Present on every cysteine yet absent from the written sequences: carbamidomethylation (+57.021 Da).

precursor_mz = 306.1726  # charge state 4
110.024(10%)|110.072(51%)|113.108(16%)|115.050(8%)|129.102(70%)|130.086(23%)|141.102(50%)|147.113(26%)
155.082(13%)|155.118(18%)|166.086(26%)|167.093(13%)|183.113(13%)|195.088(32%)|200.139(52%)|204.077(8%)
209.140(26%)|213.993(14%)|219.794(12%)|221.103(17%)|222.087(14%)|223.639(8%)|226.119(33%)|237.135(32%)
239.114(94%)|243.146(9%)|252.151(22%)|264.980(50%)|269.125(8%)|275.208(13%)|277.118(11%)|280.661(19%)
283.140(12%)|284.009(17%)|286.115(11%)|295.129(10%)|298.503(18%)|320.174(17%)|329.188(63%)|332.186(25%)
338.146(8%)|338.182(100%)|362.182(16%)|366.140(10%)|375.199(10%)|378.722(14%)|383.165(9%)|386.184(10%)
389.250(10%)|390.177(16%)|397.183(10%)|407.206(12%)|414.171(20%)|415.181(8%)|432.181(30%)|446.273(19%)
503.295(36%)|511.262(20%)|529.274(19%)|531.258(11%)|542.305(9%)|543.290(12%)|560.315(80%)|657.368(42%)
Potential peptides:
1. NITHVPGGGNKK: firm
PTMs: none; Chemical formula: C52H88N18O16; Calculated mass: 1220.6626 Da; Precursor mass error: -1.0 ppm; Backbone bonds with an ion: 10 of 11; Protein match: Microtubule-associated protein tau (MAPT, P10636); Position in protein: 676-687; Taxon: Homo sapiens; Observed mass: 1220.661 Da; Order taken from the database: N1-I2
Matched peaks: 110.07 (immonium H), 129.10 (y1-H2O), 130.09 (y1-NH3), 147.11 (y1), 200.14 (a2), 219.79 (y7+++), 223.64 (y4++), 252.15 (y5++), 269.13 (internal-PGGG), 275.21 (y2), 280.66 (y6++), 286.12 (internal-GGGN), 298.50 (y9+++), 320.17 (internal-THV-H2O), 332.19 (y10+++), 338.18 (internal-THV), 378.72 (y8++), 383.17 (internal-PGGGN), 389.25 (y3), 446.27 (y4), 503.30 (y5), 511.26 (internal-PGGGNK), 543.29 (y6-NH3), 560.32 (y6), 657.37 (y7)

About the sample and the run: This sample is of Homo sapiens origin. Fragmentation by HCD.